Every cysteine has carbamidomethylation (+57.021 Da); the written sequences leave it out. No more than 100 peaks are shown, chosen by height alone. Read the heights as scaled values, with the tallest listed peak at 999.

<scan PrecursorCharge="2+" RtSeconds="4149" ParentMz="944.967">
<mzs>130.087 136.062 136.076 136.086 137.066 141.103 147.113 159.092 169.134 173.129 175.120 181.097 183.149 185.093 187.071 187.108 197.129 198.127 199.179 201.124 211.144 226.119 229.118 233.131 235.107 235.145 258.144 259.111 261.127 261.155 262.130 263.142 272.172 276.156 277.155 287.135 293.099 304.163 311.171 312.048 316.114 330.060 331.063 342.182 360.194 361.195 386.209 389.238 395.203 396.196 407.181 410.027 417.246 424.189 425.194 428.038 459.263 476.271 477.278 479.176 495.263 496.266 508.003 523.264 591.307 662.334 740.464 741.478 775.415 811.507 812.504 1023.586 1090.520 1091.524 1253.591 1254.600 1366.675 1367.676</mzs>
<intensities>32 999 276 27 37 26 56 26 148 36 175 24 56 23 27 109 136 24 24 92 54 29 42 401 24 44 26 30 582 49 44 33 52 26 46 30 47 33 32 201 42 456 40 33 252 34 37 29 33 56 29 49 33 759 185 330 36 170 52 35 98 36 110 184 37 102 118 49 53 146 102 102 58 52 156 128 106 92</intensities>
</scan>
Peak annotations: 147.113 [y1 +K]; 276.156 [y2 +E]; 389.238 [y3 +L]; 476.271 [y4 +S]; 591.307 [y5 +D]; 662.334 [y6 +A]; 775.415 [y7 +I]; 1090.520 [y10 +AED]; 1253.591 [y11 +Y]; 1366.675 [y12 +I]; 261.127 [b2 +M(+15.99)L]; 424.189 [b3 +Y]; 523.264 [b4 +V]; 130.087 [y1-NH3]; 258.144 [y2-H2O]; 197.129 [b2-CH4SO]; 360.194 [b3-CH4SO]; 459.263 [b4-CH4SO]; 233.131 [a2]; 396.196 [a3]; 495.263 [a4]; 316.114 [AED internal]; 479.176 [YAED internal]; 136.076 [immonium Y]; 262.130 [b2 iso1]; 361.195 [b3-CH4SO iso1]; 425.194 [b3 iso1]; 477.278 [y4 iso1]; 496.266 [a4 iso1]; 1091.524 [y10 iso1]; 1254.600 [y11 iso1]; 1367.676 [y12 iso1]
Best hit: M(+15.99)LYVIYAEDIADSLEK
Chance of being right: 0.99
Alternatives: nothing close
Formula: C85H133N17O29S | Intensity explained: 50% | Bond coverage: 12 of 15 | Measured neutral mass: 1887.919 Da | Stretches of unproven order: M1-L2, A7-D9

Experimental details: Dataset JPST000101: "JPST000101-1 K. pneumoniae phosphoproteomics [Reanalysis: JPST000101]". Organism of origin: Klebsiella pneumoniae. The sample: extract: phosphopeptide enrichment. Proteolysis: trypsin. The peptides were measured on TripleTOF 5600.